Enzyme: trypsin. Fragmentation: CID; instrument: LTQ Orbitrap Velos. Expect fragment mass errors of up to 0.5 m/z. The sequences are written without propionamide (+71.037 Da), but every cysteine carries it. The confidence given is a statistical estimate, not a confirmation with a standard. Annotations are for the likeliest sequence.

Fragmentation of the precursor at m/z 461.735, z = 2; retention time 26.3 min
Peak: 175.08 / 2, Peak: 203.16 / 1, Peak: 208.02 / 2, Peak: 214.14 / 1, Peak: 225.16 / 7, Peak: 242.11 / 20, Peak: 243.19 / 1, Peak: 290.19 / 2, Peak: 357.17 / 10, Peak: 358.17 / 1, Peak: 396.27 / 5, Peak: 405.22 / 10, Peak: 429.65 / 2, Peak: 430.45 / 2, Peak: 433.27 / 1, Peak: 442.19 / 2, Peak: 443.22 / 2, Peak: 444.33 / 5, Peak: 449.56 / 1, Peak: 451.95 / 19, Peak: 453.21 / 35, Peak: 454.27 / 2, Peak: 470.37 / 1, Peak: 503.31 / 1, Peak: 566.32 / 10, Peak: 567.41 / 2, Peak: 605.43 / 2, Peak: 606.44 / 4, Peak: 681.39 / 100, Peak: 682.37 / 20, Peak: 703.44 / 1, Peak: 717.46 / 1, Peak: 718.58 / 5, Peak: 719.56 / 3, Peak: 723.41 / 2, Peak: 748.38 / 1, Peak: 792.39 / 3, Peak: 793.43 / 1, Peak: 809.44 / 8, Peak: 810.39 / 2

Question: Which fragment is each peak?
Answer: 290.19 y2, 566.32 y4, 681.39 y5, 809.44 y6, 405.22 y6++, 242.11 b2, 357.17 b3, 748.38 b6, 792.39 y6-NH3, 396.27 y6-H2O++, 225.16 b2-NH3, 605.43 a5, 358.17 b3 isotope, 567.41 y4 isotope, 682.37 y5 isotope, 793.43 y6-NH3 isotope, 810.39 y6 isotope

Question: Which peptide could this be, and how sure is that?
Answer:
* IQDLYDR (99%)

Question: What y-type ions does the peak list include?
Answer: y2, y4, y5 and y6.

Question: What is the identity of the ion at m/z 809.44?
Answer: The ion y6 accounts for m/z 809.44: the last 6 residues (QDLYDR), charge 1+.

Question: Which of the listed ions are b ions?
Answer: b2, b3 and b6.